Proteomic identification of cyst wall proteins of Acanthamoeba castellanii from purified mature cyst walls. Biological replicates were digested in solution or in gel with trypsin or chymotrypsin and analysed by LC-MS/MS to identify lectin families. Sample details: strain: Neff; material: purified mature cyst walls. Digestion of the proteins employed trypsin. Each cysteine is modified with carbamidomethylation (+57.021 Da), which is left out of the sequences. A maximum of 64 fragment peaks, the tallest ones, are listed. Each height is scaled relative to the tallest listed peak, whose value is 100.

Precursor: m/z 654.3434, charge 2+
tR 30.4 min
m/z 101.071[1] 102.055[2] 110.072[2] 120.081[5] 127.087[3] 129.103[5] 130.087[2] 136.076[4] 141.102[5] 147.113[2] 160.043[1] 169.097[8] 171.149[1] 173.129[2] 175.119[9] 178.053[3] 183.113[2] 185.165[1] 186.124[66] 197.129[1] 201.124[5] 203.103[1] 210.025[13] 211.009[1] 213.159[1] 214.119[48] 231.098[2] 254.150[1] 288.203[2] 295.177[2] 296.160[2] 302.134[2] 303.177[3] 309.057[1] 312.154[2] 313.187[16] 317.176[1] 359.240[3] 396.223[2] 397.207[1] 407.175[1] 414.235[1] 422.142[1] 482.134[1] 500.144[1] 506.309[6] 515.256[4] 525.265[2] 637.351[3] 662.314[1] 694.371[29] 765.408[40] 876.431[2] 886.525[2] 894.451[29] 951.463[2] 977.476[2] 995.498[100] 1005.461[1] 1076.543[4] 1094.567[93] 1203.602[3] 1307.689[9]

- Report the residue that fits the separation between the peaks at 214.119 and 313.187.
  Taking the difference yields 99.068, in agreement with valine (V), residue mass 99.068.

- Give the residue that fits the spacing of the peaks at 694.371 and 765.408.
  Gap of 71.037 observed, consistent with residue mass 71.037 for alanine (A).

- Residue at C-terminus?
  R (arginine).

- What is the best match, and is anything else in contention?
  NVVTEAGMFAIR, secure

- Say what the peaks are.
    995.498 y9
  1094.567 y10
  186.124 a2
  214.119 b2
  765.408 y7
  894.451 y8
  694.371 y6
  313.187 b3
  175.119 y1
  506.309 y4
  120.081 F immonium
  201.124 int VT
  637.351 y5
  359.240 y3
  288.203 y2
  396.223 b4-H2O
  173.129 int VT-CO
  302.134 int TEA
  231.098 int TE
  183.113 int VT-H2O
  295.177 b3-H2O
  102.055 E immonium
  296.160 b3-NH3
  525.265 b5-H2O
  414.235 b4
  407.175 int AGMF
  397.207 b4-NH3
  203.103 int TE-CO